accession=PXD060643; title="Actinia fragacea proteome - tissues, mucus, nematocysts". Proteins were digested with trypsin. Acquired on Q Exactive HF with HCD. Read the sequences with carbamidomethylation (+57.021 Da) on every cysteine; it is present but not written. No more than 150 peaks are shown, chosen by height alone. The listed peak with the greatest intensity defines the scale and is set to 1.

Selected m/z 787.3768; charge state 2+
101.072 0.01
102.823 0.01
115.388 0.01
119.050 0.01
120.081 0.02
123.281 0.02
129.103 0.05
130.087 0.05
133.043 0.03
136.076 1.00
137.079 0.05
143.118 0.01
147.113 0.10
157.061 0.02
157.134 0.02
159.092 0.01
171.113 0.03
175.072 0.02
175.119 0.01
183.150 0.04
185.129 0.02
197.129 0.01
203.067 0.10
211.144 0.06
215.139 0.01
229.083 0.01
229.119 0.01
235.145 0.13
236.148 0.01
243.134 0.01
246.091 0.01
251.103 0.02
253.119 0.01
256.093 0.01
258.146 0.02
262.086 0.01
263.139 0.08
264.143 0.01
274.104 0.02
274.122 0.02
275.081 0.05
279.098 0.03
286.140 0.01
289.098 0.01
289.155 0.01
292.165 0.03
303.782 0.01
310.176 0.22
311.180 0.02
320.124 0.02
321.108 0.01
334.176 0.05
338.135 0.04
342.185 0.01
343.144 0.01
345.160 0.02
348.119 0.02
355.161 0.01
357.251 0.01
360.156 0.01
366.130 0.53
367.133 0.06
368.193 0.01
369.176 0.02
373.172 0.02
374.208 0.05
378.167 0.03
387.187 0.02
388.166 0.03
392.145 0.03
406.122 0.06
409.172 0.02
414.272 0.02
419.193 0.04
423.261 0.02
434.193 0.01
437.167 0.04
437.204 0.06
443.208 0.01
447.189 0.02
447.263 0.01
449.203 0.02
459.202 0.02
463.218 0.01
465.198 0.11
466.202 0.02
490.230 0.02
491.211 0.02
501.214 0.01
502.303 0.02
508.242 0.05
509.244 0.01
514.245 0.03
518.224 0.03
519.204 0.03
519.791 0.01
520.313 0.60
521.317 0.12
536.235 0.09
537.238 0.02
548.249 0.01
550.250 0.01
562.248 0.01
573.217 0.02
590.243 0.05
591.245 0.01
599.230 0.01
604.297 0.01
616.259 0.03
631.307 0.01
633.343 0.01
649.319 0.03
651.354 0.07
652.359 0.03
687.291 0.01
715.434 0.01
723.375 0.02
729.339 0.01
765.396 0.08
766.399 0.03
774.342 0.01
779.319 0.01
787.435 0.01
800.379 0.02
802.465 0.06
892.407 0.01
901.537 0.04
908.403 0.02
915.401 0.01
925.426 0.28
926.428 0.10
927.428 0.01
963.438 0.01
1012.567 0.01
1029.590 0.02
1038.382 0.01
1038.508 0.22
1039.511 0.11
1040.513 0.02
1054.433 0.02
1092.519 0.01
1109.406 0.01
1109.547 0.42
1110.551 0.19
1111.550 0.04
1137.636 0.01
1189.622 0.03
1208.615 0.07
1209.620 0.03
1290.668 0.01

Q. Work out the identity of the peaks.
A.
ion	m/z
immonium Y	136.08
y4	520.31
b3	366.13
y9	1109.55
y7	925.43
y8	1038.51
y2	310.18
y9 iso1	1110.55
YV-CO internal	235.15
y4 iso1	521.32
y8 iso1	1039.51
b4	465.20
y1	147.11
b2	203.07
y7 iso1	926.43
b5	536.24
y6	765.40
YV internal	263.14
y10	1208.62
y5	651.35
CNM internal	406.12
PI internal	211.14
b3 iso1	367.13
a4	437.20
immonium Y iso1	137.08
a5	508.24
y1-NH3	130.09
y1-H2O	129.10
PIY internal	374.21
CN internal	275.08
YVA internal	334.18
a3	338.14
PI-CO internal	183.15
y9 iso2	1111.55
immonium C(cam)	133.04
y10 iso1	1209.62
VA internal	171.11
DY internal	279.10
DYV internal	378.17
LCN internal	388.17
b5-H2O	518.22
y2-H2O	292.17
b6	649.32
y6 iso1	766.40
y5 iso1	652.36
LCNM internal	519.20
b3-H2O	348.12
y2 iso1	311.18
y8 iso2	1040.51
AL internal	185.13
AL-CO internal	157.13
y3	423.26
a2	175.07
b4-H2O	447.19
LC internal	274.12
ALC internal	345.16
b4 iso1	466.20
DYVA internal	449.20
DY-CO internal	251.10
y7-NH3	908.40
b5 iso1	537.24
ALCN internal	459.20
b9	1054.43
y4-H2O	502.30
MPI internal	342.19
VA-CO internal	143.12
y7 iso2	927.43
y7^2+	463.22
YV-CO internal iso1	236.15
NM internal	246.09
b6-H2O	631.31
NMP internal	343.14
y9-NH3	1092.52
a5 iso1	509.24
YVAL internal	447.26
YV internal iso1	264.14

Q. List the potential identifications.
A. SDYVALCNMPIYK 99%

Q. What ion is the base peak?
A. m/z 136.076, ion immonium Y, the immonium ion of tyrosine.

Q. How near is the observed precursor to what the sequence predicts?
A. Referenced to the computed m/z of 787.3731, the error is +4.7 ppm.

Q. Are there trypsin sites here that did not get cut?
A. Count: 0.